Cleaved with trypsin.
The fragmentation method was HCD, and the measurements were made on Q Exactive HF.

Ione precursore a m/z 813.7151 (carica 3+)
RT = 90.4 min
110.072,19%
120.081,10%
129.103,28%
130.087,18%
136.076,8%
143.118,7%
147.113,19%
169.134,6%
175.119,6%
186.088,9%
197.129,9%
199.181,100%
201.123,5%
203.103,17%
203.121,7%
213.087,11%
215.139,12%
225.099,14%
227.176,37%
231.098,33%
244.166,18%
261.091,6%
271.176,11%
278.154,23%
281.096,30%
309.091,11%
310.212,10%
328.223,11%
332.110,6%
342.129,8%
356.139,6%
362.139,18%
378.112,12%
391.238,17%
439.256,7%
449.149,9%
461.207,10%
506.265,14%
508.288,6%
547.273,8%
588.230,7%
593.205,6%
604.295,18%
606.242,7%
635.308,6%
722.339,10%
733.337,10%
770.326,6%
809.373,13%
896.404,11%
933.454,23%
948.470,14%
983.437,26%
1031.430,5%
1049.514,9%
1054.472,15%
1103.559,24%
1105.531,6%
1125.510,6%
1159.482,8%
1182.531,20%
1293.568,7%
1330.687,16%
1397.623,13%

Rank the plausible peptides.
  LLTEMVMSHSQGAASSSSEDLMK, high

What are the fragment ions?
y1 = 147.113 | y2 = 278.154 | y3 = 391.238 | y4 = 506.265 | y5 = 635.308 | y6 = 722.339 | y7 = 809.373 | y8 = 896.404 | y9 = 983.437 | y10 = 1054.472 | y11 = 1125.510 | y12 = 1182.531 | y14 = 1397.623 | b2 = 227.176 | b3 = 328.223 | y1-18 = 129.103 | y1-17 = 130.087 | y13-17 = 1293.568 | b3-18 = 310.212 | b4-18 = 439.256 | a2 = 199.181 | QG internal = 186.088 | LT-18 internal = 197.129 | TE-28 internal = 203.103 | TE-18 internal = 213.087 | LT internal = 215.139 | SH internal = 225.099 | TE internal = 231.098 | EM internal = 261.091 | SED internal = 332.110 | MSH internal = 356.139 | TEM internal = 362.139 | TEMV internal = 461.207 | H immonium = 110.072

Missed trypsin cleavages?
There are none.

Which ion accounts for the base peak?
That's a2 at m/z 199.181, in other words the first 2 residues (LL), charge 1+, minus CO.

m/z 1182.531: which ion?
The signal at m/z 1182.531 corresponds to y12, namely the last 12 residues (GAASSSSEDLMK), charge 1+.